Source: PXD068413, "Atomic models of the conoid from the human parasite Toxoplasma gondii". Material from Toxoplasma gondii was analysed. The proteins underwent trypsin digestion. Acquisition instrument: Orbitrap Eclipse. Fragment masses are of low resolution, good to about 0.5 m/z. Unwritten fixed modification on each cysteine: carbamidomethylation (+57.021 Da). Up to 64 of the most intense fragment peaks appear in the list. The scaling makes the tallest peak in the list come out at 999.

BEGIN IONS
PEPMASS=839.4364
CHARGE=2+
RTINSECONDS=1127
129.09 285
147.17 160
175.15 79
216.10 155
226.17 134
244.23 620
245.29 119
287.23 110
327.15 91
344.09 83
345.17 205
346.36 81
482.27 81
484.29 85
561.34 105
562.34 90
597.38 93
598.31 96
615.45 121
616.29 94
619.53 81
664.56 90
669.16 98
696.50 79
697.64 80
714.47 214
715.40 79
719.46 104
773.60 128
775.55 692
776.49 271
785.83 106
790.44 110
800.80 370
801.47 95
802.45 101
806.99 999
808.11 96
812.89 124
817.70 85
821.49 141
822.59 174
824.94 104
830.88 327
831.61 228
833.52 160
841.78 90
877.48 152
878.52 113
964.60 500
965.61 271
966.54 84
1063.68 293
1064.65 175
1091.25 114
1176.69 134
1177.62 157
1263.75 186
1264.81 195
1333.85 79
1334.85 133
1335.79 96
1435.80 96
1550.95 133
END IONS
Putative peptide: KSQASLVSSASASETPK [near certain]
Theoretical neutral mass: 1676.8581 Da; Precursor mass error: +0.1 ppm; Bonds covered: 14 of 16; Stretches of unproven order: S11-A12, S13-E14
Labelled peaks: 129.09 = y1-H2O+; 147.17 = y1+; 216.10 = b2+; 226.17 = y2-H2O+; 244.23 = y2+; 327.15 = b3-NH3+; 345.17 = y3+; 484.29 = b5-H2O+; 561.34 = y5+; 597.38 = b6-H2O+; 598.31 = b6-NH3+; 615.45 = b6+; 696.50 = b7-H2O+; 697.64 = b7-NH3+; 714.47 = b7+; 715.40 = b7+ 13C; 719.46 = y7+; 775.55 = y16++; 790.44 = y8+; 801.47 = b8+; 830.88 = prec-H2O++; 877.48 = y9+; 964.60 = y10+; 965.61 = y10+ 13C; 1063.68 = y11+; 1064.65 = y11+ 13C; 1176.69 = y12+; 1263.75 = y13+; 1333.85 = b14+; 1334.85 = y14+; 1335.79 = y14+ 13C